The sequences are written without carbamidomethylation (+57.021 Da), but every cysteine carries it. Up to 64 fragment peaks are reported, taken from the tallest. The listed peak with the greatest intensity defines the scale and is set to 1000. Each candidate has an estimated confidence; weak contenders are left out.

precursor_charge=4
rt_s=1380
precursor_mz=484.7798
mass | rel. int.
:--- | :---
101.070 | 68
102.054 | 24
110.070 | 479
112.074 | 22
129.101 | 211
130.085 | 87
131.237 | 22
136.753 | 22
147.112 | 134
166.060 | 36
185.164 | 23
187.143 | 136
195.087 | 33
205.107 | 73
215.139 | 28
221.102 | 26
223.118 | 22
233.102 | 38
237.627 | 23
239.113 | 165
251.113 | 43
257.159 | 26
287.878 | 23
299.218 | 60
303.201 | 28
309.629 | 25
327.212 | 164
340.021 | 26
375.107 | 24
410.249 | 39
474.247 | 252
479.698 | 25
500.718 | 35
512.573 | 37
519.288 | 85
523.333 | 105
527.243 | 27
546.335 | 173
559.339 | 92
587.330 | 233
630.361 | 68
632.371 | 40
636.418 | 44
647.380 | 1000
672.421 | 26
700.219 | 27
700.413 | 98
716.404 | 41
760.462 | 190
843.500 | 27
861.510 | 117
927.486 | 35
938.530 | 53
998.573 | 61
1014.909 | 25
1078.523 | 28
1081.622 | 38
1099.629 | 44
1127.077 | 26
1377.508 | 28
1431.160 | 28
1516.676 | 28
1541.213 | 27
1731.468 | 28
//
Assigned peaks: 147.112 y(1), 303.201 y(3), 546.335 y(5), 647.380 y(6), 760.462 y(7), 861.510 y(8), 998.573 y(9), 327.212 b(3), 474.247 b(4), 237.627 b(4)^2+, 587.330 b(5), 700.413 b(6), 129.101 y(1)-H2O, 130.085 y(1)-NH3, 630.361 y(6)-NH3, 843.500 y(8)-H2O, 410.249 b(4)-CH4SO, 523.333 b(5)-CH4SO, 636.418 b(6)-CH4SO, 299.218 a(3), 559.339 a(5), 672.421 a(6), 187.143 internal-TI-CO, 215.139 internal-TI, 221.102 internal-HT-H2O, 239.113 internal-HT, 110.070 imm(H)
Match: RAVM(+15.99)LLHTHTITSRVGK
Reliability: very strong
Mods: oxidation on M4; Molecular formula: C83H146N28O23S; Precursor error: +3.3 ppm; Matched intensity: 76%; Organism: Homo sapiens; Order not fixed by the main ion series: R1-V3, H7-T8, S13-R14, V15-G16

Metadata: Organism(s): Homo sapiens. Digestion enzyme: trypsin. MS/MS fragmentation: HCD.